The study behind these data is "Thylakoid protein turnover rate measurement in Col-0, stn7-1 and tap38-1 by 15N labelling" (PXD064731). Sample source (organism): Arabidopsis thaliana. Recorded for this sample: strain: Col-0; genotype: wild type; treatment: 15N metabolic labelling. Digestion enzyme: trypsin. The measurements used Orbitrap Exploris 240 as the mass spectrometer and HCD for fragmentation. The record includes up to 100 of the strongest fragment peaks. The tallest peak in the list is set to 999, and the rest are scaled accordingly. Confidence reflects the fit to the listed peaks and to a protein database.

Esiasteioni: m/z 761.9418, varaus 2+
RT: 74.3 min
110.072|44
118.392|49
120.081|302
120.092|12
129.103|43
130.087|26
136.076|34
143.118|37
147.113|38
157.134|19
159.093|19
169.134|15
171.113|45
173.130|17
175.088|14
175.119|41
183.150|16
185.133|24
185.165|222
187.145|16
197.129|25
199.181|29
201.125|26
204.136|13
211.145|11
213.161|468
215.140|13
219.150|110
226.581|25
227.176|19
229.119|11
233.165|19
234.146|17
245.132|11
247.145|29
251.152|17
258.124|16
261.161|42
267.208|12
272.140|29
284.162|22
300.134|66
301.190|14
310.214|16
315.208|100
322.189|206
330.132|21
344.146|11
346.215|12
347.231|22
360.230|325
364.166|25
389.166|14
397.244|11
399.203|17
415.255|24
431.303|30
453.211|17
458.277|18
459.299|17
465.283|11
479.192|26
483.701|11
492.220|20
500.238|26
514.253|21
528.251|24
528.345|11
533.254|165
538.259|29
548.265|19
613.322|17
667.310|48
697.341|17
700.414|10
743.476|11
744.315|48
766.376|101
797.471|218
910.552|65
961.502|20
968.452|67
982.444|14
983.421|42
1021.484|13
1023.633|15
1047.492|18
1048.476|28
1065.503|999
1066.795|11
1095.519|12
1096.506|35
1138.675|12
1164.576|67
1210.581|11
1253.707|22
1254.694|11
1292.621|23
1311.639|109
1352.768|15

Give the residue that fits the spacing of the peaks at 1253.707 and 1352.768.
Observed 99.061, residue mass 99.068, matched to valine (V).

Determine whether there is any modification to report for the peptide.
No modification to report.

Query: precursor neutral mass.
1521.869 Da, which is the difference m/z − 1.00728 multiplied by 2.

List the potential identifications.
AVVDDILPPAFLPR
Posterior probability: 99%

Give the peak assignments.
imm. F at 120.08, a2 at 143.12, b2 at 171.11, y1 at 175.12, b5 at 500.24, b6 at 613.32, y6 at 700.41, y7 at 797.47, y8 at 910.55, y9 at 1023.63, y10 at 1138.68, y11 at 1253.71, y12 at 1352.77

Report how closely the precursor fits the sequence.
The theoretical value, m/z 761.9350, yields a relative error of +8.9 ppm.

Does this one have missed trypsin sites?
None.